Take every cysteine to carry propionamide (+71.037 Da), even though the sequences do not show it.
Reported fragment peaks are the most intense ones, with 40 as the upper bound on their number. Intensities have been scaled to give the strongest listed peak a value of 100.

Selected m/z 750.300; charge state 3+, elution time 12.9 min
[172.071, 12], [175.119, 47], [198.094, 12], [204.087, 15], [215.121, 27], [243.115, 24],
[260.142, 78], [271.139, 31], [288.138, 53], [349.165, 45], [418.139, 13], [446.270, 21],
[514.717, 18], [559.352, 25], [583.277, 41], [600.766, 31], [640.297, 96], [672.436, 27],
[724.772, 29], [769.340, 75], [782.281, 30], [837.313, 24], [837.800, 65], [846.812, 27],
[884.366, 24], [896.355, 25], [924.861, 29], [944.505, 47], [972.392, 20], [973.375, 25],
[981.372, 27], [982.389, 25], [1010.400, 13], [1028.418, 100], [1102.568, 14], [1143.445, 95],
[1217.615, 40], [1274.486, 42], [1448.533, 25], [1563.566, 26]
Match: LCNGVQDCMDGSDEGPHCR, probability 99%
Mods: only the fixed ones
Calculated monoisotopic mass: 2247.8766 Da
Intensity explained: 70%
Backbone bonds with an ion: 12 of 18
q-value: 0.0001
Protein: Prolow-density lipoprotein receptor-related protein 1 (LRP1, Q07954)
Location: 91-109
Organism: Homo sapiens
Neutral mass: 2247.878 Da
What each peak is: 172.071: NG internal; 175.119: y1; 260.142: a2; 271.139: NGV internal; 288.138: b2; 349.165: y2; 418.139: QDC internal; 514.717: y9++; 583.277: y4; 640.297: y5; 724.772: y12++; 769.340: y6; 782.281: y13++; 837.313: y14-H2O++; 837.800: y14-NH3++; 884.366: y7; 981.372: y17++; 1010.400: y9-H2O; 1028.418: y9; 1143.445: y10; 1274.486: y11; 1448.533: y12; 1563.566: y13

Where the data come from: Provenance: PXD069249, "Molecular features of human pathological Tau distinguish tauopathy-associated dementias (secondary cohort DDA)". Source species: Homo sapiens. Conditions of this sample: material: brain tissue, Brodmann area 39; extract: sarkosyl-insoluble fraction; clinical group: progressive supranuclear palsy. Protease: trypsin. Spectra from Q Exactive HF, fragmentation method HCD.